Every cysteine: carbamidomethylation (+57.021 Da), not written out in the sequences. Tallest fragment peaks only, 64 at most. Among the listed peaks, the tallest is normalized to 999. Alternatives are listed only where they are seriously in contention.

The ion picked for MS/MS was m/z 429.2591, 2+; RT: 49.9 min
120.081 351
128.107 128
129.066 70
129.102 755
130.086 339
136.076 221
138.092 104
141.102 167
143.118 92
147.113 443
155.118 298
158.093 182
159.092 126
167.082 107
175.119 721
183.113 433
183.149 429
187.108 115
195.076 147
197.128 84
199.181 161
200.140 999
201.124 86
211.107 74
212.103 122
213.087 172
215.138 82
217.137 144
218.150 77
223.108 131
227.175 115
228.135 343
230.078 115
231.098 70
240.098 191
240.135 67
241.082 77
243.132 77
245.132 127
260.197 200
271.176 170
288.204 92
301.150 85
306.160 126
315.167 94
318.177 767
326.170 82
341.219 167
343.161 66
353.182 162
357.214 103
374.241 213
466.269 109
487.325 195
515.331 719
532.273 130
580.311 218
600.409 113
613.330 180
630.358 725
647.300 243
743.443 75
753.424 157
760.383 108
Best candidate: QELLNLK (almost certain)
Calculated mass: 856.5018 Da | Error: +2.1 ppm | Explained intensity: 23% | Cleavages seen: 5 of 6 | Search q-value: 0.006 | Protein match: TPR domain protein (TDE_2116, Q73KV1) | Taxon: Treponema denticola | Observed mass: 856.504 Da
Interpreted peaks:
m/z 147.113: y1
m/z 260.197: y2
m/z 374.241: y3
m/z 487.325: y4
m/z 600.409: y5
m/z 129.102: y1-H2O
m/z 130.086: y1-NH3
m/z 357.214: y3-NH3
m/z 240.098: b2-H2O
m/z 241.082: b2-NH3
m/z 353.182: b3-H2O
m/z 466.269: b4-H2O
m/z 580.311: b5-H2O

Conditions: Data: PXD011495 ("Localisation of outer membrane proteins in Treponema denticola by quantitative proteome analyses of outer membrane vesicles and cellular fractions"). Organism of origin: Treponema denticola ATCC 35405. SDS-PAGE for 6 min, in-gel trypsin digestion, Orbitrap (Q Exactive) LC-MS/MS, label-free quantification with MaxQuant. Recorded for this sample: strain: ATCC 35405. The digestion used trypsin. The mass spectrometer used was Q Exactive, with HCD as the fragmentation method.